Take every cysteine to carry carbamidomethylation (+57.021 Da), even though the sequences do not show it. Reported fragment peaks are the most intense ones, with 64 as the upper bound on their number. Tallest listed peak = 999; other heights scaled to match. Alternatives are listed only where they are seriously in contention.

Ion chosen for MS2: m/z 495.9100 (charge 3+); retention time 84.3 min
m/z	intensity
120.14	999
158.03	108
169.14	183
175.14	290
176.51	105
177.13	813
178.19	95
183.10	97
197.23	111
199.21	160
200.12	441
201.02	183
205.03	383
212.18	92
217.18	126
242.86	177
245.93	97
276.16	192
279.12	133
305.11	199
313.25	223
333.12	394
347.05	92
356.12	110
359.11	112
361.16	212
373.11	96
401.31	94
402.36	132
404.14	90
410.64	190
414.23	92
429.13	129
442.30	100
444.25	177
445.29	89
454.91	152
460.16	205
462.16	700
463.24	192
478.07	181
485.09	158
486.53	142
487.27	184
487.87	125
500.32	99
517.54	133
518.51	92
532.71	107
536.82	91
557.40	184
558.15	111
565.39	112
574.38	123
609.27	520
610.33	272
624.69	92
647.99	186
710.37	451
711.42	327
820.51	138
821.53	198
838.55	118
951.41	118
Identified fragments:
175.14 y_1 +R
333.12 y_3 +SA
462.16 y_4 +E
609.27 y_5 +F
305.11 y_5^2
710.37 y_6 +T
356.12 y_6^2
485.09 y_8^2 +MQ
205.03 b_2 +GF
276.16 b_3 +A
404.14 b_4 +Q
158.03 y_1-NH3
177.13 a_2
120.14 imm(F)
463.24 y_4 iso1
610.33 y_5 iso1
What it could be: {"GFAQLMQTFESAR": "99%"}
Calculated monoisotopic mass: 1484.7082 Da | Matched intensity: 46% | Cleavages seen: 9 of 12 | Neutral mass: 1484.708 Da | Order not fixed by the main ion series: G1-F2, M6-Q7, S11-A12

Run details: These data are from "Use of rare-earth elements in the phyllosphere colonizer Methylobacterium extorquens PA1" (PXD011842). Species of origin: Methylorubrum extorquens PA1. Conditions of this sample: strain: PA1; material: bacterial cells; setting: in planta (Arabidopsis thaliana phyllosphere). Cleavage enzyme: trypsin. The spectra come from Orbitrap Fusion, and fragmentation was by HCD. Fragments were measured at unit resolution, so match them within 0.5 m/z.